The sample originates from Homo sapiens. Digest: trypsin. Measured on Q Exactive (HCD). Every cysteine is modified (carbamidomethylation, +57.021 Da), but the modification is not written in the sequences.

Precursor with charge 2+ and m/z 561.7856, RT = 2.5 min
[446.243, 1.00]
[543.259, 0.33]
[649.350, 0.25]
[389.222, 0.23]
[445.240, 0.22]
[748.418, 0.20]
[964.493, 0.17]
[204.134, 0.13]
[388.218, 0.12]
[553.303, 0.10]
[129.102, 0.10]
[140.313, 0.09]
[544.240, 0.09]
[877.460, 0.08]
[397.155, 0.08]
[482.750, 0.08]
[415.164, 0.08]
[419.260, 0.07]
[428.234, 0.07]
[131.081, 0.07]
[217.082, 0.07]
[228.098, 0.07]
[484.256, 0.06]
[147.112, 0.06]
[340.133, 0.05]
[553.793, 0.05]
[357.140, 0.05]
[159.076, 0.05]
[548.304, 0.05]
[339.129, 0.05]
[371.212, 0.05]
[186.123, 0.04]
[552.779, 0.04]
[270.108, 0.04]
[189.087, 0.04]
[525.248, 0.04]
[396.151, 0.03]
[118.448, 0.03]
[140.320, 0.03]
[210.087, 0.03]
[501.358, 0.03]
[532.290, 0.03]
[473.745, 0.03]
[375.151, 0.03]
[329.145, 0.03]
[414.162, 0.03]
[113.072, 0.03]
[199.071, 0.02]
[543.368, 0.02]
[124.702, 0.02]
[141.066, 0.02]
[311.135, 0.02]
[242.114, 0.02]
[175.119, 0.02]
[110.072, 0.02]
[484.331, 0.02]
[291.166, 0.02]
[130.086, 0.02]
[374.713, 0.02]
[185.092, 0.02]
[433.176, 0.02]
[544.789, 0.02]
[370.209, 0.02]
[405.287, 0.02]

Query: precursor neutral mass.
Neutral mass = 2 × (m/z − 1.00728) = 1121.557 Da.

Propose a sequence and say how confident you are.
GTSEVTESGKK - 0.95

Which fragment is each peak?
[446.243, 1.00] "?"
[543.259, 0.33] "?"
[649.350, 0.25] "y6"
[389.222, 0.23] "?"
[445.240, 0.22] "?"
[748.418, 0.20] "y7"
[964.493, 0.17] "y9"
[204.134, 0.13] "?"
[388.218, 0.12] "?"
[553.303, 0.10] "?"
[129.102, 0.10] "y1-H2O"
[140.313, 0.09] "?"
[544.240, 0.09] "?"
[877.460, 0.08] "y8"
[397.155, 0.08] "?"
[482.750, 0.08] "y9++"
[415.164, 0.08] "?"
[419.260, 0.07] "y4"
[428.234, 0.07] "?"
[131.081, 0.07] "a2"
[217.082, 0.07] "?"
[228.098, 0.07] "b3-H2O"
[484.256, 0.06] "?"
[147.112, 0.06] "y1"
[340.133, 0.05] "?"
[553.793, 0.05] "?"
[357.140, 0.05] "b4-H2O"
[159.076, 0.05] "b2"
[548.304, 0.05] "y5"
[339.129, 0.05] "?"
[371.212, 0.05] "?"
[186.123, 0.04] "?"
[552.779, 0.04] "precursor-H2O++"
[270.108, 0.04] "?"
[189.087, 0.04] "?"
[525.248, 0.04] "?"
[396.151, 0.03] "?"
[118.448, 0.03] "?"
[140.320, 0.03] "?"
[210.087, 0.03] "?"
[501.358, 0.03] "?"
[532.290, 0.03] "?"
[473.745, 0.03] "y9-H2O++"
[375.151, 0.03] "b4"
[329.145, 0.03] "?"
[414.162, 0.03] "?"
[113.072, 0.03] "?"
[199.071, 0.02] "?"
[543.368, 0.02] "?"
[124.702, 0.02] "?"
[141.066, 0.02] "b2-H2O"
[311.135, 0.02] "?"
[242.114, 0.02] "?"
[175.119, 0.02] "?"
[110.072, 0.02] "?"
[484.331, 0.02] "?"
[291.166, 0.02] "?"
[130.086, 0.02] "y1-NH3"
[374.713, 0.02] "y7++"
[185.092, 0.02] "?"
[433.176, 0.02] "?"
[544.789, 0.02] "?"
[370.209, 0.02] "?"
[405.287, 0.02] "?"

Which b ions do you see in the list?
b2 and b4.

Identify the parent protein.
Triadin (TRDN, Q13061), residues 603 to 613.